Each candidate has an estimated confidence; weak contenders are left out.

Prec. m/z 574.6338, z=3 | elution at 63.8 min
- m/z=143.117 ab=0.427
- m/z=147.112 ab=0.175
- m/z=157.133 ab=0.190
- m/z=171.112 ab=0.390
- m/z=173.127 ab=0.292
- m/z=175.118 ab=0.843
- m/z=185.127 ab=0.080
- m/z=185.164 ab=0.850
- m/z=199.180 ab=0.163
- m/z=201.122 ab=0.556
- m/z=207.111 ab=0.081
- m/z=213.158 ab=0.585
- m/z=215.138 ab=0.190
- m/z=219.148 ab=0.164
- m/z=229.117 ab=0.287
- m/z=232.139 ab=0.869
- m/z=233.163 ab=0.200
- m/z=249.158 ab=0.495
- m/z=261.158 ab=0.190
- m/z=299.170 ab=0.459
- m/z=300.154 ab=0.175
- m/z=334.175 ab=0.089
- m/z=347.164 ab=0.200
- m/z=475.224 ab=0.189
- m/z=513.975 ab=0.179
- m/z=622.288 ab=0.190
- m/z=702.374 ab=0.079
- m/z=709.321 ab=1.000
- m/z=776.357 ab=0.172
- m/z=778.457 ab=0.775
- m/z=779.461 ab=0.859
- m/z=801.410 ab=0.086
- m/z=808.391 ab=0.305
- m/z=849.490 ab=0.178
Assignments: y1 = 175.118, y2 = 232.139, y3 = 347.164, y4 = 475.224, y5 = 622.288, y6 = 709.321, y7 = 808.391, b2 = 213.158, b8 = 801.410, a2 = 185.164, internal-GL-CO = 143.117, internal-GL = 171.112, internal-YGL = 334.175
Interpretation: IVVPDGYGLVSFQDGR, 99%
PTMs: none
Monoisotopic mass: 1720.8784 Da
Error: +0.7 ppm
Neutral mass: 1720.880 Da

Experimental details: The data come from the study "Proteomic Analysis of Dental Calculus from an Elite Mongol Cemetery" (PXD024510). Sample conditions: organism: Homo sapiens; material: dental calculus (archaeological); extract: SP3 protein extraction, trypsin digest. Digestion was done with trypsin. The peptides were measured on Q Exactive.